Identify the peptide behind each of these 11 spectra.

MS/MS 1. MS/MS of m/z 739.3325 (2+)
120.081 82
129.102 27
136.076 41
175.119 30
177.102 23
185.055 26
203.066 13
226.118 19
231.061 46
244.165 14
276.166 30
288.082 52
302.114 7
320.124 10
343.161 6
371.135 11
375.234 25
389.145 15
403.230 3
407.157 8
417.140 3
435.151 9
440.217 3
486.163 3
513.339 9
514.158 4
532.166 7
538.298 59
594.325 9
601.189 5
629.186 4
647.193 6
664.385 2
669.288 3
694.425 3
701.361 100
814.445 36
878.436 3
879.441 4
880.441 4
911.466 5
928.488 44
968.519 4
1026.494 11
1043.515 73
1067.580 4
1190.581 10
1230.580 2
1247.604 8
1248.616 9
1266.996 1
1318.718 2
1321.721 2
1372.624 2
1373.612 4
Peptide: DDGFDNLYYVTR, probability 0.99
Explained intensity: 77%
From protein: CST complex subunit STN1 (STN1, Q9H668)
Position in protein: 284-295
Peak labels: 701.361 y5 | 120.081 imm(F) | 1043.515 y8 | 538.298 y4 | 288.082 b3 | 231.061 b2 | 928.488 y7 | 136.076 imm(Y) | 814.445 y6 | 175.119 y1 | 276.166 y2 | 375.234 y3 | 203.066 a2 | 1026.494 y8-NH3 | 320.124 DGF internal | 1190.581 y9 | 435.151 b4 | 1248.616 y10 iso1 | 1247.604 y10 | 407.157 a4 | 532.166 b5-H2O | 647.193 b6-NH3 | 343.161 DNL internal | 911.466 y7-NH3 | 417.140 b4-H2O | 440.217 LYY internal | 1230.580 y10-NH3

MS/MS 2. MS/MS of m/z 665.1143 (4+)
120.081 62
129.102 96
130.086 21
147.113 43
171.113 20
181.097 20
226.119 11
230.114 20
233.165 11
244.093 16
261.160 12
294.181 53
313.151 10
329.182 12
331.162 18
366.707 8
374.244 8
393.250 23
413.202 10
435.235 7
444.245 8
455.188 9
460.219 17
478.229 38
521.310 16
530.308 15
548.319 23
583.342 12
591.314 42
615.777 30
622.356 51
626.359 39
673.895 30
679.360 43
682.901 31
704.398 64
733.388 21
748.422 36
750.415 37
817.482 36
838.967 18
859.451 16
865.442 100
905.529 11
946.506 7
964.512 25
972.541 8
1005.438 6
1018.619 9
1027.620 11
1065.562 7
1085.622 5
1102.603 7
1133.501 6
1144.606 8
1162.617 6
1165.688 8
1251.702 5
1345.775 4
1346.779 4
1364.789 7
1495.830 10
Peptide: SDKFLIIPLHSLMPTVNQTQVFK via the M+1 peak, probability 0.90
Explained intensity: 71%
Peak labels: 129.102 y1-H2O | 704.398 b6 | 120.081 imm(F) | 294.181 y2 | 622.356 y5 | 679.360 PLHSLM internal | 147.113 y1 | 591.314 b5 | 626.359 b11 2+ | 478.229 b4 | 750.415 y6 | 748.422 b13 2+ | 817.482 b7 | 682.901 b12 2+ | 673.895 b12-H2O 2+ | 393.250 y3 | 548.319 PLHSL internal | 130.086 y1-NH3 | 733.388 y6-NH3 | 230.114 QT internal | 331.162 b3 | 460.219 b4-H2O | 521.310 y4 | 261.160 y4 2+ | 329.182 TQV internal | 1027.620 b9 | 313.151 b3-H2O | 1495.830 b13 | 1144.606 y10-NH3 | 366.707 y6-H2O 2+ | 374.244 FLI internal | 435.235 PLHS internal | 1364.789 b12 | 946.506 y8-NH3 | 1251.702 b11 | 1346.779 b12-H2O

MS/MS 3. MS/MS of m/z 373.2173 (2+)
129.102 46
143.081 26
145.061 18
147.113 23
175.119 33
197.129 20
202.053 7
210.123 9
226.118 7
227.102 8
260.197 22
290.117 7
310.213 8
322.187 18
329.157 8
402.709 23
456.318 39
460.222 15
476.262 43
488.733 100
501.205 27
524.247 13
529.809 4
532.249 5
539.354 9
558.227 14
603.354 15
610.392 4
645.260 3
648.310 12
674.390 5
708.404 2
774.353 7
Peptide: AAM[+15.9949]PVLK, probability 0.99
Explained intensity: 35%
From protein: SWI/SNF-related matrix-associated actin-dependent regulator of chromatin subfamily A-like protein 1 (SMARCAL1, Q9NZC9)
Position in protein: 564-570
Peak labels: 129.102 y1-H2O | 456.318 y4 | 143.081 b2 | 147.113 y1 | 260.197 y2 | 603.354 y5 | 539.354 y5-CH4SO | 310.213 PVL internal | 290.117 b3 | 226.118 b3-CH4SO | 674.390 y6 | 610.392 y6-CH4SO

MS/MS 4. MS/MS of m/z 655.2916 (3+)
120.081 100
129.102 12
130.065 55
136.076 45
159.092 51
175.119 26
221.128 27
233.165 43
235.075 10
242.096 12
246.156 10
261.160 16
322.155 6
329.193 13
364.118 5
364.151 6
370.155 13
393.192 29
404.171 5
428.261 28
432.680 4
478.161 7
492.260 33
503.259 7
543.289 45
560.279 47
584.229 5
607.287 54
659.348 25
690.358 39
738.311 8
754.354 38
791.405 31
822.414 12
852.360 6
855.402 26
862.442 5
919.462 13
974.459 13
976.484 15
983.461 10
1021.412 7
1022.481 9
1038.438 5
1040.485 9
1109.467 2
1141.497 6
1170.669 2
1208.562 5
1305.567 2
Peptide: LFSM[+15.9949]ENWGGATFDVAM[+15.9949]R, probability 0.99
Explained intensity: 70%
From protein: Pyruvate carboxylase, mitochondrial (PC, P11498)
Position in protein: 601-617
Peak labels: 120.081 imm(F) | 607.287 y5 | 159.092 imm(W) | 543.289 y5-CH4SO | 233.165 a2 | 690.358 y6-CH4SO | 754.354 y6 | 492.260 y4 | 791.405 y7-CH4SO | 393.192 y3 | 428.261 y4-CH4SO | 175.119 y1 | 855.402 y7 | 261.160 b2 | 976.484 y10-CH4SO | 329.193 y3-CH4SO | 919.462 y9-CH4SO | 235.075 SM[+15.9949] internal | 983.461 y9 | 1040.485 y10 | 1022.481 y10-H2O | 738.311 b6 | 1021.412 b9-NH3 | 478.161 SM[+15.9949]EN internal | 852.360 y15 2+ | 322.155 y2 | 364.151 TFD internal | 1208.562 y11-H2O | 1038.438 b9 | 862.442 y8-CH4SO | 364.118 SM[+15.9949]E internal | 1109.467 b10

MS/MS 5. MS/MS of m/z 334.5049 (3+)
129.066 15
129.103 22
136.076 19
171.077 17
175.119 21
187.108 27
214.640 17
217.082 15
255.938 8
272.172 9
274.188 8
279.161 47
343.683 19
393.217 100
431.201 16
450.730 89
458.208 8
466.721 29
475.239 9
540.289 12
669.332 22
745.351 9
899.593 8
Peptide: TDVEERPR, probability 0.99
Explained intensity: 64%
From protein: Helicase-like transcription factor (HLTF, Q14527)
Position in protein: 469-476
Peak labels: 393.217 y6 2+ | 450.730 y7 2+ | 279.161 y4 2+ | 669.332 y5-NH3 | 175.119 y1 | 343.683 y5 2+ | 214.640 y3 2+ | 217.082 b2 | 540.289 y4-NH3 | 272.172 y2

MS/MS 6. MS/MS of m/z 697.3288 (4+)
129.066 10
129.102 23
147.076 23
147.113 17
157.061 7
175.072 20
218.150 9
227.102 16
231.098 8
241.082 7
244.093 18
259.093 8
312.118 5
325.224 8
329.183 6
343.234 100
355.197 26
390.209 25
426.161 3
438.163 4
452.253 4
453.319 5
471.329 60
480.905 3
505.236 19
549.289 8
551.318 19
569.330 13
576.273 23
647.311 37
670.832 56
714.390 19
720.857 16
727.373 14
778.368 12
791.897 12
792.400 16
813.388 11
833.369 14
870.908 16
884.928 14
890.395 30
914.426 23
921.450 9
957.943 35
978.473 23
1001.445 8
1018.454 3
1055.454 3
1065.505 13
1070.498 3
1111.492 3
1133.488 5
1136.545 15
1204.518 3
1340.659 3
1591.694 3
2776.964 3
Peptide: RKEQTAPTGQGADIEADQGGEAADSQR, probability 0.99
Explained intensity: 35%
From protein: Coiled-coil domain-containing protein 8 (CCDC8, Q9H0W5)
Position in protein: 278-304
Peak labels: 670.832 b13 2+ | 647.311 y6 | 890.395 y9 | 390.209 y3 | 576.273 y5 | 714.390 b6 | 505.236 y4 | 244.093 GAD internal | 792.400 b15 2+ iso1 | 727.373 b14 2+ | 833.369 y8 | 884.928 b17 2+ | 791.897 b15 2+ | 549.289 b10 2+ | 1133.488 y11 | 1070.498 b21 2+ | 1340.659 b13 | 1018.454 y10 | 1204.518 y12

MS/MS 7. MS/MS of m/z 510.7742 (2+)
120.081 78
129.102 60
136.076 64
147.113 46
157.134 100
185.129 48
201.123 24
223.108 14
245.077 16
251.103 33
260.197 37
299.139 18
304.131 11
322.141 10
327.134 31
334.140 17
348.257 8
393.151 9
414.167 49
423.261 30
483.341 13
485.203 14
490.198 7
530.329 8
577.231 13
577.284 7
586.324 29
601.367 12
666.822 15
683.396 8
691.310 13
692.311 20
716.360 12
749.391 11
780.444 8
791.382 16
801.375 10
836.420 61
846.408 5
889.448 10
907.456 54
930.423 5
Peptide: IASYYYLK, probability 0.99
Explained intensity: 71%
From protein: Activating signal cointegrator 1 complex subunit 3 (ASCC3, Q8N3C0)
Position in protein: 1818-1825
Peak labels: 157.134 a2 | 136.076 imm(Y) | 836.420 y6 | 129.102 y1-H2O | 907.456 y7 | 414.167 SYY internal | 185.129 b2 | 147.113 y1 | 260.197 y2 | 251.103 SY internal | 327.134 YY internal | 423.261 y3 | 586.324 y4 | 299.139 YY-CO internal | 223.108 SY-CO internal | 485.203 ASYY internal | 577.231 SYYY internal | 304.131 ASY-H2O internal | 749.391 y5 | 322.141 ASY internal | 889.448 y7-H2O | 490.198 YYY internal

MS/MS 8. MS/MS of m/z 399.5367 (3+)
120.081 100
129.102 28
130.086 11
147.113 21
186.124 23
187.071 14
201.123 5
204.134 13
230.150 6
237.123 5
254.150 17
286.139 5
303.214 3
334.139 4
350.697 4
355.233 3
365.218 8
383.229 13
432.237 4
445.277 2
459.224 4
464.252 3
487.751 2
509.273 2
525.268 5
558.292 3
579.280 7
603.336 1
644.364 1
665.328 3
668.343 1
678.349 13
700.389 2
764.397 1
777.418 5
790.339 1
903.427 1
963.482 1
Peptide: KTAEDMNLFK, probability 0.90
Explained intensity: 52%
From protein: Acyl-CoA 6-desaturase (FADS2, O95864)
Position in protein: 118-127
Peak labels: 120.081 imm(F) | 129.102 y1-H2O | 147.113 y1 | 204.134 y3 2+ | 130.086 y1-NH3 | 230.150 b2 | 790.339 b7 | 903.427 b8

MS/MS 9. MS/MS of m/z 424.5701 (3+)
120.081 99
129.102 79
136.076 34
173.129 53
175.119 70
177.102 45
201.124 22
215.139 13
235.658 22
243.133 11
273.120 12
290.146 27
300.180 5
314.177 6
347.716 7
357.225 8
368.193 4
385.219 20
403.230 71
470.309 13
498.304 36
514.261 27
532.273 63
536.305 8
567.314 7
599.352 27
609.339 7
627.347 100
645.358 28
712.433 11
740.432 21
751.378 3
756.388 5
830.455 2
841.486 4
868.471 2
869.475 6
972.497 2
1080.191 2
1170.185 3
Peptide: VRELELELDR, probability 0.99
Explained intensity: 69%
From protein: Protein HEXIM1 (HEXIM1, O94992)
Position in protein: 322-331
Peak labels: 627.347 b5 | 120.081 b2-NH3 2+ | 403.230 y3 | 175.119 y1 | 532.273 y4 | 498.304 b4 | 645.358 y5 | 514.261 y4-H2O | 290.146 y2 | 599.352 a5 | 740.432 b6 | 385.219 b3 | 470.309 a4 | 215.139 EL-CO internal | 273.120 y2-NH3 | 712.433 a6 | 243.133 EL internal | 357.225 a3 | 609.339 b5-H2O | 869.475 b7 | 314.177 b5 2+ | 756.388 y6-H2O | 368.193 b3-NH3

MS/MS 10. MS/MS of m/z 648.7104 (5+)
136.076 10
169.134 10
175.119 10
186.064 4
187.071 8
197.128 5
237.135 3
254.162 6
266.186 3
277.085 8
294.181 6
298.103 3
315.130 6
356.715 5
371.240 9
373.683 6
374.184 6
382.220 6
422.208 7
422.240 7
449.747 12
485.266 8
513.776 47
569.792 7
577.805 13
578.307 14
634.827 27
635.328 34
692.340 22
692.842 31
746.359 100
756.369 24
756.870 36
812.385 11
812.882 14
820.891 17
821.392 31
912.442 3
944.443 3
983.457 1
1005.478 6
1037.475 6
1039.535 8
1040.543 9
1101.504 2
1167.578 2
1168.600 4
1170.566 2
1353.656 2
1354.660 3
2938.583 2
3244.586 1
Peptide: RPQYSNPPVQGEVM[+15.9949]EGADNQGAGEQGRPVR, probability 0.99
Explained intensity: 91%
From protein: Y-box-binding protein 1 (YBX1, P67809)
Position in protein: 205-234
Peak labels: 746.359 b6 | 513.776 y10 2+ | 756.870 y15 2+ iso1 | 635.328 y12 2+ iso1 | 821.392 y16 2+ iso1 | 692.842 y13 2+ iso1 | 634.827 y12 2+ | 756.369 y15 2+ | 692.340 y13 2+ | 820.891 y16 2+ | 812.882 y16-NH3 2+ iso1 | 578.307 y11 2+ iso1 | 577.805 y11 2+ | 449.747 y8 2+ | 812.385 y16-NH3 2+ | 175.119 y1 | 169.134 PV-CO internal | 136.076 imm(Y) | 1040.543 b9 iso1 | 371.240 y3 | 1039.535 b9 | 277.085 M[+15.9949]E internal | 485.266 y9 2+ | 187.071 GE internal | 422.208 b7 2+ | 422.240 PPVQ internal | 382.220 b3 | 315.130 QGE internal | 254.162 b2 | 294.181 PPV internal | 373.683 b6 2+ | 356.715 y6 2+ | 197.128 PV internal | 1354.660 b12 iso1 | 237.135 b2-NH3 | 1353.656 b12

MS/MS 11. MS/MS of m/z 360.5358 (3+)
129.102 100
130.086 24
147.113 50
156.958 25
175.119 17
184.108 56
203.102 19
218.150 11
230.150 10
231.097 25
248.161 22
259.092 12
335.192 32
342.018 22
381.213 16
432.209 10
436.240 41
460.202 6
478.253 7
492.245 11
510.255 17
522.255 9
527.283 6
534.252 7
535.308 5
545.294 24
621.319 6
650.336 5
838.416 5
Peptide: IKTSDVTSTK, probability 0.99
Explained intensity: 56%
From protein: Probable ATP-dependent RNA helicase DDX6 (DDX6, P26196)
Position in protein: 85-94
Peak labels: 129.102 y1-H2O | 147.113 y1 | 436.240 y4 | 335.192 y3 | 545.294 b5 | 130.086 y1-NH3 | 248.161 y2 | 432.209 KTSD internal | 230.150 y2-H2O | 527.283 b5-H2O | 535.308 y5 | 650.336 y6 | 838.416 y8

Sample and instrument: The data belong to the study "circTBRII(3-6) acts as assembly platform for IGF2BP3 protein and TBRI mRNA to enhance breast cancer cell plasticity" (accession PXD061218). The sample analysed here came from Homo sapiens. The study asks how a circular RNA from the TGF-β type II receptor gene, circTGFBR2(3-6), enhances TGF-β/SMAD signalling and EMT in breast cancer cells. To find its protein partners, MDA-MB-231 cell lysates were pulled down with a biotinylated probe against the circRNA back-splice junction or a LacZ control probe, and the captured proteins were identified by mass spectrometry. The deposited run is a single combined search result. Sample conditions: strain: MDA-MB-231; material: cell lysate; extract: RNA pull-down with biotinylated antisense probe, on-bead tryptic digest. Proteins were proteolysed with trypsin. Mass spectrometer: Orbitrap Exploris 480. Fragmentation method: HCD.